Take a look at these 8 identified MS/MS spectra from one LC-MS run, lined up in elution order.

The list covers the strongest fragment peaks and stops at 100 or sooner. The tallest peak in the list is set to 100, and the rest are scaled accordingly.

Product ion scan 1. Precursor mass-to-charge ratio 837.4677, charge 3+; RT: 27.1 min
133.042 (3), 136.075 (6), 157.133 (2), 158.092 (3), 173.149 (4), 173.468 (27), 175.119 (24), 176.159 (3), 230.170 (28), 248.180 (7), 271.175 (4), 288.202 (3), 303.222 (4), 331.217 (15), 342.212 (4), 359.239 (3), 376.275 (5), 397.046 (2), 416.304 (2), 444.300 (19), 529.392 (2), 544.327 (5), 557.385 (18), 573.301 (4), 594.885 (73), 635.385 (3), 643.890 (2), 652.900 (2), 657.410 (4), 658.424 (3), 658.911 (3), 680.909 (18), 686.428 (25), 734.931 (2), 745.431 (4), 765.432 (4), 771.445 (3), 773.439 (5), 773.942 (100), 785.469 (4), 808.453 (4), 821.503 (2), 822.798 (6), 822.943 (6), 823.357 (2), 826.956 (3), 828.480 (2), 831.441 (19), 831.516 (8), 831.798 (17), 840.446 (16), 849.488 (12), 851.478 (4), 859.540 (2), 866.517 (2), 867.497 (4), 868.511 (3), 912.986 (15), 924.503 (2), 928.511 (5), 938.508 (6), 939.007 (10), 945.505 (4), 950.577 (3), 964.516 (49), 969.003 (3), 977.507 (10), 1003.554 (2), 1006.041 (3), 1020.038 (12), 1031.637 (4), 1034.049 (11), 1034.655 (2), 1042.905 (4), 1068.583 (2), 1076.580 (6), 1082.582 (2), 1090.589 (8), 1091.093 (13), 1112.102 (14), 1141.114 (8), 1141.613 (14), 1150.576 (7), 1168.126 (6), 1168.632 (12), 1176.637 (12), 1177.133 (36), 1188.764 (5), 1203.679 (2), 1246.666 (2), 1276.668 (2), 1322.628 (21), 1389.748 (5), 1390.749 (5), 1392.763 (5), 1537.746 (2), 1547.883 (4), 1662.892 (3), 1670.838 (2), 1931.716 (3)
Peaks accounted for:
  175.12 y1
  288.20 y2
  359.24 y3
  635.39 y5
  1188.76 y8
  594.89 y8^2+
  680.91 y10^2+
  745.43 y11^2+
  773.94 y12^2+
  912.99 y14^2+
  977.51 y15^2+
  1034.05 y16^2+
  1090.59 y17^2+
  331.22 b1
  444.30 b2
  557.39 b3
  686.43 b4
  849.49 b5
  964.52 b6
  1150.58 b8
  1322.63 b10
  840.45 b11^2+
  938.51 b13^2+
  1020.04 b14^2+
  1076.58 b15^2+
  1112.10 b16^2+
  1168.63 b17^2+
  158.09 y1-NH3
  271.18 y2-NH3
  342.21 y3-NH3
  643.89 y9-NH3^2+
  765.43 y12-NH3^2+
  822.94 y13-NH3^2+
  969.00 y15-NH3^2+
  303.22 a1
  416.30 a2
  529.39 a3
  831.80 precursor-NH3^3+
  136.08 Y immonium
  230.17 cleaved tag
  939.01 b13^2+ M+1
  1091.09 y17^2+ M+1
Rank 1: [TMT6plex]-TLIEYN[Deamidated]GEGDK[TMT6plex]PVYLAIR
Match confidence: 0.99
Alternatives: none close
Modifications: a TMT 6/10/11-plex tag on the N-terminus, deamidation on N6 and a TMT 6/10/11-plex tag on K11
Explained intensity: 68%
Source protein: Putative heme binding protein (CTHT_0035090, G0S6P2)

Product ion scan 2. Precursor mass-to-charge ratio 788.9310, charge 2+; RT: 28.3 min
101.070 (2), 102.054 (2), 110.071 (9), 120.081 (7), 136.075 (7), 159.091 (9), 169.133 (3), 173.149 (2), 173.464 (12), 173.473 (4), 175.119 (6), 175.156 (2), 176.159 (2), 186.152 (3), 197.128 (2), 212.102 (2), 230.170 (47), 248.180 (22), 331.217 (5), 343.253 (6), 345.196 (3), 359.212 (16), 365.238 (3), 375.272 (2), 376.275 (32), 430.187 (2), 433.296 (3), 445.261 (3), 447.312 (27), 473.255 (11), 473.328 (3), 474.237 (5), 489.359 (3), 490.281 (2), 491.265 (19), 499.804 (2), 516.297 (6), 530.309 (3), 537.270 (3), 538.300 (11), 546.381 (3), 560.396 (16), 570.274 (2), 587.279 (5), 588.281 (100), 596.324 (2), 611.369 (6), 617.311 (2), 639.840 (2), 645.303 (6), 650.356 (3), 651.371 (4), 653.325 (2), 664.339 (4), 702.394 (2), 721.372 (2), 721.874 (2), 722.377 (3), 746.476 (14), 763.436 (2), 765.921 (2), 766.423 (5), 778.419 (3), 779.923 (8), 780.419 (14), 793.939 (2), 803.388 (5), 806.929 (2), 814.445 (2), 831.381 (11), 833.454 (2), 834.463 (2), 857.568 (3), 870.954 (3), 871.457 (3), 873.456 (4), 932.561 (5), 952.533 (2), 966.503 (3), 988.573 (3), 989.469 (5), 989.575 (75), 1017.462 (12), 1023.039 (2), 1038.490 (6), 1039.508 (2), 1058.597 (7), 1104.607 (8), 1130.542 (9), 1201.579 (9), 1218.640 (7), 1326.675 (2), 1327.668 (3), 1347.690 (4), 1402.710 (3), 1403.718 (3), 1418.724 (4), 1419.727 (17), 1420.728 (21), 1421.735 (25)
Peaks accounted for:
  376.28 y1
  447.31 y2
  560.40 y3
  746.48 y4
  932.56 y5
  989.58 y6
  1104.61 y7
  1218.64 y8
  359.21 b1
  473.26 b2
  588.28 b3
  645.30 b4
  831.38 b5
  1017.46 b6
  1130.54 b7
  1201.58 b8
  570.27 b3-H2O
  331.22 a1
  445.26 a2
  617.31 a4
  803.39 a5
  989.47 a6
  779.92 precursor-H2O^2+
  780.42 precursor-NH3^2+
  430.19 int. GWW
  102.05 E immonium
  159.09 W immonium
  230.17 cleaved tag
Rank 1: [TMT6plex]-ENN[Deamidated]GWWLAK[TMT6plex]
Match confidence: 0.99
Alternatives: none close
Modifications: a TMT 6/10/11-plex tag on the N-terminus, deamidation on N3 and a TMT 6/10/11-plex tag on K9
Explained intensity: 58%
Source protein: Myosin-1 (CTHT_0058670, G0SCX1)

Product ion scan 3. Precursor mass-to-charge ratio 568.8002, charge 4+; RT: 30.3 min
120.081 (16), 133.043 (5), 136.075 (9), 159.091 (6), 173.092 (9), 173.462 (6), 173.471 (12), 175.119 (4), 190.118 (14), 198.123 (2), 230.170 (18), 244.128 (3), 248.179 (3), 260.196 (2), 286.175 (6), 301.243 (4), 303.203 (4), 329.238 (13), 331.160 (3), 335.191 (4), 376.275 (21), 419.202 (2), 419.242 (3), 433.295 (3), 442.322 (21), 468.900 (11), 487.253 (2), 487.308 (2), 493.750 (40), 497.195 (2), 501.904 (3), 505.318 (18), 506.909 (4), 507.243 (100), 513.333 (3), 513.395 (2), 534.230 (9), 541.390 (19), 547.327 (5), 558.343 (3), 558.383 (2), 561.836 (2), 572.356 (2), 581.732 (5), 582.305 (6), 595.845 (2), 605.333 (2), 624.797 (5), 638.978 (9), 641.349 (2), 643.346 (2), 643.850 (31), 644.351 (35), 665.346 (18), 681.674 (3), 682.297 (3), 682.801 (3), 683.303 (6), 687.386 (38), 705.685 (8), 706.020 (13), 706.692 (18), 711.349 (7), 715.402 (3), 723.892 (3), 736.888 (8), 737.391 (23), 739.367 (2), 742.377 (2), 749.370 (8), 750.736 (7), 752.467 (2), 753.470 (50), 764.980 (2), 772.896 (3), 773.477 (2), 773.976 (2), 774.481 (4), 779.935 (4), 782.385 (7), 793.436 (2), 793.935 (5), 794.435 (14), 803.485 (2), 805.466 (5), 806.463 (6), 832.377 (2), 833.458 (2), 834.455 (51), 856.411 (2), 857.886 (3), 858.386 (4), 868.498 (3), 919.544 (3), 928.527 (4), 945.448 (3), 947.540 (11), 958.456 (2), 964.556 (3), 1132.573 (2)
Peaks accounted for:
  376.28 y1
  493.75 y5^2+
  624.80 y7^2+
  468.90 y8^3+
  507.24 y9^3+
  329.24 b1
  442.32 b2
  541.39 b3
  753.47 b5
  868.50 b6
  643.85 b9^2+
  736.89 b10^2+
  793.44 b11^2+
  857.89 y11-NH3^2+
  301.24 a1
  513.40 a3
  419.20 int. DRF
  534.23 int. DDRF
  120.08 F immonium
  133.04 C(cam) immonium
  159.09 W immonium
  230.17 cleaved tag
  644.35 b9^2+ M+1
  858.39 y11-NH3^2+ M+1
Rank 1: [TMT6plex]-VIVPDDRFDWLC[Carbamidomethyl]EK[TMT6plex] plus a sodium ion in place of a proton (+21.982 Da), site not determined
Match confidence: 0.90
Alternatives: none close
Source protein: Obg-like ATPase 1 (CTHT_0053310, G0SDX2)

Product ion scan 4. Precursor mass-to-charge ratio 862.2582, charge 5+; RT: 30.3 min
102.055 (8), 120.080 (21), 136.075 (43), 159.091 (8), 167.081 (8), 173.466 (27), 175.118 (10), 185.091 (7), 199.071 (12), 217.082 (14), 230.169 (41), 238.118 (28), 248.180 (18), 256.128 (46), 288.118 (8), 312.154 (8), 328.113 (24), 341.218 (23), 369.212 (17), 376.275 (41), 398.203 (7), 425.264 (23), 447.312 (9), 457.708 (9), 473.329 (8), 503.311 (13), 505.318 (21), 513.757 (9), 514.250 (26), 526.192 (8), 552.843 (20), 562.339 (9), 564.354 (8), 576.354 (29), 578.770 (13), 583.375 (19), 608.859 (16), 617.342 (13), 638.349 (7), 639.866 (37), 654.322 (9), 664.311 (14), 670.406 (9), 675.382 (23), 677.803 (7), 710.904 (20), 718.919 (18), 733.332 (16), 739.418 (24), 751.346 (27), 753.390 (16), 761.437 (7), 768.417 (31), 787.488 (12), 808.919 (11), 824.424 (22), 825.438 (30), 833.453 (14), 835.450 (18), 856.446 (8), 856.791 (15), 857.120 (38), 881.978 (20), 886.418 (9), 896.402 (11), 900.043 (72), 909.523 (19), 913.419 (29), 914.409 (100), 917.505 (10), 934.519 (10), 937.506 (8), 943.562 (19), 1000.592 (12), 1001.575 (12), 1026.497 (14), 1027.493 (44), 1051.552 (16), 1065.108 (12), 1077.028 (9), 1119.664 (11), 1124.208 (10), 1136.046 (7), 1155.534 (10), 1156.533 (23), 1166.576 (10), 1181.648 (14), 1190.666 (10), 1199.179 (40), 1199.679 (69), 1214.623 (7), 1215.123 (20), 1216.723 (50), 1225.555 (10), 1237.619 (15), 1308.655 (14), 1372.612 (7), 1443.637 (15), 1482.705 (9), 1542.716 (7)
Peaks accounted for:
  376.28 y1
  505.32 y2
  576.35 y3
  739.42 y4
  909.52 y6
  1119.66 y8
  1216.72 y9
  608.86 y9^2+
  787.49 y10^2+
  900.04 y12^2+
  943.56 y13^2+
  1199.18 y18^2+
  664.31 b4
  751.35 b5
  914.41 b6
  1027.49 b7
  1156.53 b8
  1372.61 b10
  1443.64 b11
  1542.72 b12
  1199.68 y9-NH3
  1190.67 y18-NH3^2+
  733.33 b5-H2O
  896.40 b6-H2O
  1225.56 b9-H2O
  886.42 a6
  167.08 int. PS-H2O
  185.09 int. PS
  199.07 int. ES-H2O
  217.08 int. ES
  238.12 int. PSA-H2O
  256.13 int. PSA
  288.12 int. SEA
  369.21 int. PSAL
  398.20 int. PTAQ
  583.38 int. PQK[TMT6plex]
  670.41 int. SPQK[TMT6plex]
  102.06 E immonium
  120.08 F immonium
  136.08 Y immonium
  230.17 cleaved tag
Rank 1: [TMT6plex]-N[Deamidated]GFDSYIESEAVPSALPTAQNSPQK[TMT6plex]PPLGLYAEK[TMT6plex]
Match confidence: 0.95
Alternatives: none close
Modifications: a TMT 6/10/11-plex tag on the N-terminus, deamidation on N1, a TMT 6/10/11-plex tag on K25 and a TMT 6/10/11-plex tag on K34
Explained intensity: 53%
Source protein: homogentisate 1,2-dioxygenase (CTHT_0044520, G0S946)

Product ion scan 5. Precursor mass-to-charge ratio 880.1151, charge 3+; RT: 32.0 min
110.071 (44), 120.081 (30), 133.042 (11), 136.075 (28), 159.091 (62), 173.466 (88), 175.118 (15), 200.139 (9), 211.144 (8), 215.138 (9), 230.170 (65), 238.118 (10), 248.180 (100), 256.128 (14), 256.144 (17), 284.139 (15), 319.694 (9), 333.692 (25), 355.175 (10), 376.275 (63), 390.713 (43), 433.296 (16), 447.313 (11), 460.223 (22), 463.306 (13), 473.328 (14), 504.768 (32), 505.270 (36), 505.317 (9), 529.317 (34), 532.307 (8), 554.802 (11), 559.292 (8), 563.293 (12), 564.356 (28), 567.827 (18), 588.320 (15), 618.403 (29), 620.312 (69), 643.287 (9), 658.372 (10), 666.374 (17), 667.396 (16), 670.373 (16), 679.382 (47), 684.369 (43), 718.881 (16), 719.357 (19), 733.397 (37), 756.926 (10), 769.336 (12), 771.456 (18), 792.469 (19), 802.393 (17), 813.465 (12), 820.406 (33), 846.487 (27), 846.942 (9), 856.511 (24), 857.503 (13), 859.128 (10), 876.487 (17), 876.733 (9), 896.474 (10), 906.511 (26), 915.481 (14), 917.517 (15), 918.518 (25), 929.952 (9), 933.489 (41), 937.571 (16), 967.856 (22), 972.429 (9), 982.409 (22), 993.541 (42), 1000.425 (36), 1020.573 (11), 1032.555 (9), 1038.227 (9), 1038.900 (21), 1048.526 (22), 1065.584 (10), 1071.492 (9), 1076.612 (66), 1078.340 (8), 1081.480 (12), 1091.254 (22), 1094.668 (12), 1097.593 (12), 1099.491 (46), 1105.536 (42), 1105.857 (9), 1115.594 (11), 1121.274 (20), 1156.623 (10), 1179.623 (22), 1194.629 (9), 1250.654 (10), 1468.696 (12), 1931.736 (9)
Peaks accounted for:
  376.28 y1
  463.31 y2
  564.36 y3
  679.38 y4
  792.47 y5
  906.51 y6
  993.54 y7
  1179.62 y8
  1250.65 y9
  718.88 y10^2+
  588.32 b4
  719.36 b5
  820.41 b6
  933.49 b7
  1048.53 b8
  1105.54 b9
  802.39 b6-H2O
  915.48 b7-H2O
  355.18 int. PWA
  159.09 W immonium
  230.17 cleaved tag
Rank 1: [TMT6plex]-GETAMTIN[Deamidated]GPWAWSNIDTSK[TMT6plex]
Match confidence: 0.99
Alternatives: none close
Modifications: a TMT 6/10/11-plex tag on the N-terminus, deamidation on N8 and a TMT 6/10/11-plex tag on K20
Explained intensity: 28%
Source protein: Maltose/maltodextrin-binding periplasmic protein (malE, P0AEX9)

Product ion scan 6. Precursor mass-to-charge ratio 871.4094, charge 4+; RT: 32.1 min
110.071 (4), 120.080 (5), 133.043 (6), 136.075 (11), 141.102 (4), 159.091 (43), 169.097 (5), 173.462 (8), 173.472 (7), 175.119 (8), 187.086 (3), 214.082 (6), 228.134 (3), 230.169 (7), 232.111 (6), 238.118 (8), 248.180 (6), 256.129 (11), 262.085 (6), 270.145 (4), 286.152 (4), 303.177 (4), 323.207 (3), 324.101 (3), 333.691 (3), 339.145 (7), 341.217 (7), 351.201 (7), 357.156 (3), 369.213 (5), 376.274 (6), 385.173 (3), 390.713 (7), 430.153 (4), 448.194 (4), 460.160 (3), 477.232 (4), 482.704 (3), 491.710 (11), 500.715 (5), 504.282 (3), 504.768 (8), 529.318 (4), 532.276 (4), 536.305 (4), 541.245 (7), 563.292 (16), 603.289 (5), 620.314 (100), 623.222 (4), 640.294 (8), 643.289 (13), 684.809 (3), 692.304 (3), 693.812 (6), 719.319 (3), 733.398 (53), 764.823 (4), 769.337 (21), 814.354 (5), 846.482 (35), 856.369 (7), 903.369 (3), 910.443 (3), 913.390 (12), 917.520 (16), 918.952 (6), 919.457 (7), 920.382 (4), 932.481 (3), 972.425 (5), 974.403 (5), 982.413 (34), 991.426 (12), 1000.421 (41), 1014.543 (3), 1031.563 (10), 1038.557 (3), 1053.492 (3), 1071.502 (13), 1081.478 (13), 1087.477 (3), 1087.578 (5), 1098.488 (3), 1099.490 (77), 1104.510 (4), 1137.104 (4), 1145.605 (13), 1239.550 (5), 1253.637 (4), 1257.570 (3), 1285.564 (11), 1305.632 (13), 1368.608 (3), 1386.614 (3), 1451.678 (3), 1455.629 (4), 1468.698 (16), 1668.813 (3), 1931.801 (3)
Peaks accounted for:
  175.12 y1
  303.18 y2
  563.29 y4
  620.31 y5
  733.40 y6
  846.48 y7
  917.52 y8
  1031.56 y9
  1145.61 y10
  1305.63 y11
  1468.70 y12
  1668.81 y14
  918.95 y16^2+
  477.23 b2
  640.29 b3
  769.34 b4
  856.37 b5
  913.39 b6
  1000.42 b7
  1099.49 b8
  1285.56 b9
  1386.61 b10
  286.15 y2-NH3
  603.29 y5-NH3
  1014.54 y9-NH3
  1451.68 y12-NH3
  910.44 y16-NH3^2+
  982.41 b7-H2O
  1081.48 b8-H2O
  1368.61 b10-H2O
  972.43 a7
  1071.50 a8
  1257.57 a9
  141.10 int. PA-CO
  169.10 int. PA
  238.12 int. PAS-H2O
  256.13 int. PAS
  262.09 int. TC[Carbamidomethyl]
  324.10 int. C[Carbamidomethyl]Y
  357.16 int. C[Carbamidomethyl]VP
  369.21 int. PASI
  460.16 int. C[Carbamidomethyl]NNA
  532.28 int. PASIY
  692.30 int. PASIYC[Carbamidomethyl]
  133.04 C(cam) immonium
  136.08 Y immonium
  159.09 W immonium
  230.17 cleaved tag
  919.46 y16^2+ M+1
Rank 1: [TMT6plex]-SC[Carbamidomethyl]YESGSVWTC[Carbamidomethyl]VPASIYC[Carbamidomethyl]NNALIGPYQR selected as M+1
Match confidence: 0.99
Alternatives: none close
Modifications: a TMT 6/10/11-plex tag on the N-terminus, carbamidomethylation on C2, carbamidomethylation on C11 and carbamidomethylation on C18
Explained intensity: 73%
Source protein: Carboxypeptidase (CTHT_0026440, G0S6J5)

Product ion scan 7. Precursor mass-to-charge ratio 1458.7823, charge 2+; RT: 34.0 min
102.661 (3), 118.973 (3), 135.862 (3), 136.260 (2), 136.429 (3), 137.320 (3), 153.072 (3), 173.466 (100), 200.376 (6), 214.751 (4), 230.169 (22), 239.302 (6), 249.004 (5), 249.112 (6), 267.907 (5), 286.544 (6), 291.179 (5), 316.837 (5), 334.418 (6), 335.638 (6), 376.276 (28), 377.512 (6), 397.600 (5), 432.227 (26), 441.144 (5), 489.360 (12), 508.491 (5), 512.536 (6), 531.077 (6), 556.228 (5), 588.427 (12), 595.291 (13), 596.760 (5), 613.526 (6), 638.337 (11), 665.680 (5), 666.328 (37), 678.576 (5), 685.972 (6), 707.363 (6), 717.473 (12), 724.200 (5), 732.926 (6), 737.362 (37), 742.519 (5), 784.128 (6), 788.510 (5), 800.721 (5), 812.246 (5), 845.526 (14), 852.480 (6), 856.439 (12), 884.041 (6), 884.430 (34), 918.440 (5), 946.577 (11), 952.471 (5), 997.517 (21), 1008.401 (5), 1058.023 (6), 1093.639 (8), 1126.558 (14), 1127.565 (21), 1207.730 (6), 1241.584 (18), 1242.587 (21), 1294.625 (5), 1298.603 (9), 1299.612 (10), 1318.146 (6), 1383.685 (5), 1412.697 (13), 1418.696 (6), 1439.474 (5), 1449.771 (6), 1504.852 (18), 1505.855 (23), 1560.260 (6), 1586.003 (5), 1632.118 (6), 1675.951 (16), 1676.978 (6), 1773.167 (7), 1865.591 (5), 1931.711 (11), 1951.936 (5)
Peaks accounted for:
  376.28 y1
  489.36 y2
  588.43 y3
  717.47 y4
  788.51 y5
  845.53 y6
  946.58 y7
  1093.64 y8
  1504.85 y13
  432.23 b2
  595.29 b3
  666.33 b4
  737.36 b5
  884.43 b6
  997.52 b7
  1126.56 b8
  1241.58 b9
  1298.60 b10
  1951.94 b17-H2O
  638.34 a4
  856.44 a6
  1449.77 precursor-NH3^2+
  230.17 cleaved tag
  1127.57 b8 M+1
  1242.59 b9 M+1
  1299.61 b10 M+1
  1505.86 y13 M+1
Rank 1: [TMT6plex]-SDYAAFIEN[Deamidated]GIPSGGLFTGAEVLK[TMT6plex] selected as M+1
Match confidence: 0.90
Alternatives: none close
Modifications: a TMT 6/10/11-plex tag on the N-terminus, deamidation on N9 and a TMT 6/10/11-plex tag on K24
Explained intensity: 52%
Source protein: Peptide hydrolase (CTHT_0000910, G0RYX4)

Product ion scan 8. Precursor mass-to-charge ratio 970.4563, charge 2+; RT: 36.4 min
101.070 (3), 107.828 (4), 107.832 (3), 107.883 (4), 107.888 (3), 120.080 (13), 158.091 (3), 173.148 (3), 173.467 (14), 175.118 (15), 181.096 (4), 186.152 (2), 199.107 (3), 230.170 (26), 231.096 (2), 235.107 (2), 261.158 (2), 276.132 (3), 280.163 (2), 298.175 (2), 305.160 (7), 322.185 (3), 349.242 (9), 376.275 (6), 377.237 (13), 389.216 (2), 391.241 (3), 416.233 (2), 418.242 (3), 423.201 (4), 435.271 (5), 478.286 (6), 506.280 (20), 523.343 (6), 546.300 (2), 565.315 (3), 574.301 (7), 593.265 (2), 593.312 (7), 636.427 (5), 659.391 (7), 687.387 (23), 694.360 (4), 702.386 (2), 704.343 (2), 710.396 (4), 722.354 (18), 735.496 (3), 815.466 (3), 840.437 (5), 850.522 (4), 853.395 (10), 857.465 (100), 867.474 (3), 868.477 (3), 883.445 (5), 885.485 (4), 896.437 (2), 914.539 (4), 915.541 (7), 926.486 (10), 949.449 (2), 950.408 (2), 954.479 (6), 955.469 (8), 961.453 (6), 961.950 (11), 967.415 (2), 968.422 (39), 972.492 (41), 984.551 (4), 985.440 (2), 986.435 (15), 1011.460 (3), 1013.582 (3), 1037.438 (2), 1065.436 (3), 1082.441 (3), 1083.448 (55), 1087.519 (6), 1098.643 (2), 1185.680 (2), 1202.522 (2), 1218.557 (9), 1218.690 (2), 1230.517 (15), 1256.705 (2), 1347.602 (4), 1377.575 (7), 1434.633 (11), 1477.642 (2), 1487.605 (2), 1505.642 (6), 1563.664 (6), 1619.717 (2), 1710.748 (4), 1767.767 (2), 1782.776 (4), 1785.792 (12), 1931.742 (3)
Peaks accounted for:
  175.12 y1
  322.19 y2
  435.27 y3
  710.40 y5
  857.47 y6
  972.49 y7
  1087.52 y8
  1218.56 y9
  1347.60 y10
  1434.63 y11
  1563.66 y12
  377.24 b1
  506.28 b2
  593.31 b3
  722.35 b4
  853.40 b5
  968.42 b6
  1083.45 b7
  1230.52 b8
  1377.58 b9
  1505.64 b10
  158.09 y1-NH3
  305.16 y2-NH3
  418.24 y3-NH3
  546.30 y4-NH3
  840.44 y6-NH3
  955.47 y7-NH3
  704.34 b4-H2O
  950.41 b6-H2O
  1065.44 b7-H2O
  349.24 a1
  478.29 a2
  565.32 a3
  694.36 a4
  1202.52 a8
  1477.64 a10
  961.45 precursor-H2O^2+
  961.95 precursor-NH3^2+
  261.16 int. LF
  276.13 int. FQ
  389.22 int. FQL
  423.20 int. FFQ
  101.07 Q immonium
  120.08 F immonium
  230.17 cleaved tag
Rank 1: [TMT6plex]-FESEMDN[Deamidated]FFQLFR
Match confidence: 0.99
Alternatives: none close
Modifications: a TMT 6/10/11-plex tag on the N-terminus and deamidation on N7
Explained intensity: 69%
Source protein: UTP--glucose-1-phosphate uridylyltransferase (CTHT_0053750, G0SBJ0)

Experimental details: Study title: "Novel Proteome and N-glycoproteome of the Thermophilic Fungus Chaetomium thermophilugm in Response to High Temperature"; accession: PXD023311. organism=Thermochaetoides thermophila. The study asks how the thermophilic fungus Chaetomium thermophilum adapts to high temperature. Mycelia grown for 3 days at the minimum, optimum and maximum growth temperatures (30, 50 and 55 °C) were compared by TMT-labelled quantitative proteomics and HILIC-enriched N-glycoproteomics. The sample: strain: CGMCC 3.17990; material: mycelium; medium: CCM medium; time: 3 days growth; temperature: 30, 50 and 55 °C mixed in one TMT set; fraction: 2. The protease here was trypsin. The measurements used Q Exactive Plus as the mass spectrometer and HCD for fragmentation.